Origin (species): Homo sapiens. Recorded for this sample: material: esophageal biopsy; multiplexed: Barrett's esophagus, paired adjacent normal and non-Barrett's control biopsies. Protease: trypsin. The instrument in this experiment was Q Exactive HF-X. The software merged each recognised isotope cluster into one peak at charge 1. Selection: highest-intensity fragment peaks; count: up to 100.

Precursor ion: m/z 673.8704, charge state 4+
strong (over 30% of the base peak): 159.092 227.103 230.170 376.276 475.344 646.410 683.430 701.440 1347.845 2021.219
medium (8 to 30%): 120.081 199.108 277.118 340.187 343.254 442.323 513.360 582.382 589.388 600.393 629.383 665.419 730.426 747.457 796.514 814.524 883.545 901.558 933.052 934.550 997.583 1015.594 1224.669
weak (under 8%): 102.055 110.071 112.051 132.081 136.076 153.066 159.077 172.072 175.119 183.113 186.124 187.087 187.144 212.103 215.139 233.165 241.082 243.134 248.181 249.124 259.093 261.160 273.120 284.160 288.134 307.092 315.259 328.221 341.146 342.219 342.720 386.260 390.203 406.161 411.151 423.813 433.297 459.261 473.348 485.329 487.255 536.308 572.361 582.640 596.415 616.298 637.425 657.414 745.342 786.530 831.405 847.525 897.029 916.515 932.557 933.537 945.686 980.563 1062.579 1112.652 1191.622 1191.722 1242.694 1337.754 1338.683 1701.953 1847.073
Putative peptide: [+229.1629]-IVASTLSNPELFEEWTGNVK[+229.1629]
Confidence: almost certain, 99%
Next best: none in contention
Formula: C117[13C]8H196N26[15N]2O37
Calculated mass: 2691.4525 Da
Mass error: -0.0 ppm
Bond coverage: 18 of 19
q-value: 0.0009
Source protein: Aspartate aminotransferase, cytoplasmic (GOT1, P17174)
Protein positions: 306-325
Taxon: Homo sapiens
Precursor neutral mass: 2691.452 Da
Peak annotations:
376.276 y1
159.092 immonium W
646.410 y4
701.440 b5
227.103 PE internal
230.170 cleaved tag
683.430 b5-18
475.344 y2
747.457 y5
1015.594 b8
600.393 b4
513.360 b3
340.187 PEL internal
1224.669 b10-17
883.545 b7-18
589.388 y3
442.323 b2
120.081 immonium F
814.524 b6
997.583 b8-18
343.254 b1
901.558 b7
629.383 y4-17
796.514 b6-18
582.382 b4-18
199.108 PE-28 internal
277.118 FE internal
730.426 y5-17
406.161 FEE internal
102.055 immonium E
745.342 PELFEE internal
933.537 y6
315.259 a1
1191.622 y8
172.072 GN internal
233.165 LF-28 internal
261.160 LF internal
1062.579 y7
159.077 AS internal
616.298 PELFE internal
259.093 EE internal
249.124 FE-28 internal
390.203 ELF internal
273.120 TGN internal
572.361 y3-17
487.255 PELF internal
916.515 y6-17
1337.754 b11-17
241.082 EE-18 internal
288.134 WT internal
187.144 TL-28 internal
1112.652 b9
341.146 NPE internal
215.139 TL internal
243.134 EL internal
786.530 a6
212.103 NP internal
1338.683 y9